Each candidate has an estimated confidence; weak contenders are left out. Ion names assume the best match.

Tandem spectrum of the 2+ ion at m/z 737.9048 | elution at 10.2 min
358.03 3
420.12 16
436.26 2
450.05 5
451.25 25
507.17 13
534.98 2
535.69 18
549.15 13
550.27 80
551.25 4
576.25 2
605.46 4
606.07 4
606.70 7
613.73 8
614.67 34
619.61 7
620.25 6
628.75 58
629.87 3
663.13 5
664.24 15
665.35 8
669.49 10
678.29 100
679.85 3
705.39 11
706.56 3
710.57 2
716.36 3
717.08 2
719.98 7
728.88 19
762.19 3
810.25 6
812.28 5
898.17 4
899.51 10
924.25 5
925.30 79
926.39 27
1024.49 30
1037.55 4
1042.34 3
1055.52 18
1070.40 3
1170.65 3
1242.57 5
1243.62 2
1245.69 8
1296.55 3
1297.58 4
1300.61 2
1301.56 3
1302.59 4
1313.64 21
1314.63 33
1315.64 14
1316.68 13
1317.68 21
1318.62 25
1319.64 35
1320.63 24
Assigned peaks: 451.25 (y1), 550.27 (y2), 665.35 (y3), 812.28 (y4), 926.39 (y5), 1055.52 (y6), 420.12 (b1), 549.15 (b2), 663.13 (b3), 810.25 (b4), 925.30 (b5), 1024.49 (b6), 1037.55 (y6-H2O), 728.88 (prec-H2O++), 551.25 (y2 M+1)
ID: (+304.21)-DENFDVK(+304.21)
Estimated probability: 99%
Chemical formula: C51[13C]14H103N15[15N]2O21 | Matched intensity: 37% | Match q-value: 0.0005 | Neutral mass: 1473.795 Da | Residues whose order the peaks leave open: none

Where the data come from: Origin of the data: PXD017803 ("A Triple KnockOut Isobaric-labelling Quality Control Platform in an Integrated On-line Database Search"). Organism of origin: Saccharomyces cerevisiae. The protease used was trypsin. Fragmentation by CID. Expect fragment mass errors of up to 0.5 m/z.